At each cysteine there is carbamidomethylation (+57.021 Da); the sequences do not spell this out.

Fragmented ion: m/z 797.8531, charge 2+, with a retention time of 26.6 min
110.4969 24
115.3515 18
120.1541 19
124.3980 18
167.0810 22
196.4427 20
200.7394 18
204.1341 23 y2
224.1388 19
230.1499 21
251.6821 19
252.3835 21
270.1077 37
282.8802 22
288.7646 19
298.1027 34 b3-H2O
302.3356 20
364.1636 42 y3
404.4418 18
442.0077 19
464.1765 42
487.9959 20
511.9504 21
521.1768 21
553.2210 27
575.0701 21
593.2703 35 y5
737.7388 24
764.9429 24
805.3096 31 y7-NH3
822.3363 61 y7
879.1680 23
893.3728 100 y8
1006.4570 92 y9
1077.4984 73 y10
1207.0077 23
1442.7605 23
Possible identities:
1. EGETTALANDTQCGK | 0.99
Chemical formula: C62H103N19O28S
Precursor mass error: -1.5 ppm
Bond coverage: 7 of 14
Observed mass: 1593.692 Da

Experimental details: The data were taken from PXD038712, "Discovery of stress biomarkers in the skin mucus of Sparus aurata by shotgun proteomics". Origin (species): Sparus aurata. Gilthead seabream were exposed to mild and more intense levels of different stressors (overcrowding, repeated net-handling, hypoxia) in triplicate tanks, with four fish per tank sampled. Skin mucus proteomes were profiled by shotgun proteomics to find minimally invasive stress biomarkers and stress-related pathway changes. Recorded for this sample: material: skin mucus; treatment: hypoxia. The protein sample was treated with trypsin for digestion. Data were collected on Q Exactive.